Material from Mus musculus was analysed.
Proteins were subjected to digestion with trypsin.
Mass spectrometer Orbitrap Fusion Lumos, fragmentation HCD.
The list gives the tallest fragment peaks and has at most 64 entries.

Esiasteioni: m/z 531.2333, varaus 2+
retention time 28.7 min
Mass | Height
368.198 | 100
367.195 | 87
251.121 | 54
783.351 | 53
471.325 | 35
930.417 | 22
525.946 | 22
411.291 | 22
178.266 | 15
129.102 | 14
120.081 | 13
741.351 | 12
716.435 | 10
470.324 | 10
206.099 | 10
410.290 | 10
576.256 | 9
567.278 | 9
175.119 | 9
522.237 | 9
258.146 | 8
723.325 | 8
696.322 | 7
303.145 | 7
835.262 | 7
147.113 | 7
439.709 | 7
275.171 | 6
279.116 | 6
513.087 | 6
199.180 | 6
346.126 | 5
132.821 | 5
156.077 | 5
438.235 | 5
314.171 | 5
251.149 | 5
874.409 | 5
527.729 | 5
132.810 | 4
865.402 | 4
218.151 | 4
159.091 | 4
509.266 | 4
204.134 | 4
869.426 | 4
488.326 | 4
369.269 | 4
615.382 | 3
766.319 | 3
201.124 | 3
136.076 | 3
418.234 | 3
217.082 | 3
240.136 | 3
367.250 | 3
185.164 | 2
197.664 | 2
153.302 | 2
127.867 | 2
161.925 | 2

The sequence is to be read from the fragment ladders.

Precursor record: m/z 531.2333 | charge 2+ | neutral mass 1060.452 Da.

The y ladder begins at 19.018 (water plus a proton) and is read from the C-terminus:
y1 147.113: +128.095 = K
y2 275.171: +128.058 = Q
y3 438.235: +163.064 = Y
y4 567.278: +129.043 = E
y5 696.322: +129.044 = E
y6 783.351: +87.029 = S
y7 930.417: +147.066 = F
From: last y ion; to: whole peptide (MH+); difference: 131.04 = M

matched_peptide = MFSEEYQK; calculated_mass = 1060.454 Da.

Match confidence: 0.99
Assigned peaks: 120.081 (imm F) | 129.102 (y1-18) | 136.076 (imm Y) | 147.113 (y1) | 251.121 (a2) | 258.146 (y2-17) | 275.171 (y2) | 279.116 (b2) | 346.126 (int. SEE) | 438.235 (y3) | 567.278 (y4) | 696.322 (y5) | 766.319 (y6-17) | 783.351 (y6) | 930.417 (y7)